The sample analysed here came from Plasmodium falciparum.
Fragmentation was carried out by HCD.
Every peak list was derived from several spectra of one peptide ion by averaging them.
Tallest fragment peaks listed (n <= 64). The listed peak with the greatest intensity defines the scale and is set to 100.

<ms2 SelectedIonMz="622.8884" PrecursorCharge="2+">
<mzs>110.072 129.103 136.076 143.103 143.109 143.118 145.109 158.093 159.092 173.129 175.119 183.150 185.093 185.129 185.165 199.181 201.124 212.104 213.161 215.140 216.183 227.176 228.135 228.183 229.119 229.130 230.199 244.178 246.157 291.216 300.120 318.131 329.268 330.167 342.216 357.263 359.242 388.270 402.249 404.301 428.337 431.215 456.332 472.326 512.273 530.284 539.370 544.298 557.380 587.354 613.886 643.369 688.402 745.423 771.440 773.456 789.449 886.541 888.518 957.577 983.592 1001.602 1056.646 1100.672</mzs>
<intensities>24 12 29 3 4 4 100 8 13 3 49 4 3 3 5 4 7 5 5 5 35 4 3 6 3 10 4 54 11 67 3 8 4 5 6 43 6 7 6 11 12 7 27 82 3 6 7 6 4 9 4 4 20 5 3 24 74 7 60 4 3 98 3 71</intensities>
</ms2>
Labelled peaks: intact tag 145.109; y9 1001.602; y4 472.326; y7 789.449; y8 888.518; b1 244.178; y1 175.119; b2 357.263; a1 216.183; b3 456.332; b6 773.456; y6 688.402; a3 428.337; y2 246.157; y2-NH3 229.130; y5 587.354; y1-NH3 158.093; internal TTD 318.131; b7 886.541; b4-H2O 539.370; internal TTDL 431.215; internal VT 201.124; y3 359.242; y3-NH3 342.216; internal LV 213.161; internal TDL 330.167; internal LV-CO 185.165; precursor-H2O^2 613.886; b4 557.380; internal LL-CO 199.181; internal LL 227.176; a2 329.268; internal VT-CO 173.129; y7-H2O 771.440; internal LA 185.129; internal DL 229.119; internal TTD-H2O 300.120; y9-H2O 983.592
Proposed sequence: (itraq4)-VLVTTDLLAR
ID confidence: confident, 99%
Could also be: none found
Mods: an iTRAQ 4-plex tag on the N-terminus
Formula: C53[13C]3H101N14[15N]O16
Calculated monoisotopic mass: 1243.7622 Da
Bond coverage: 9 of 9
Order not shown by the fragments: none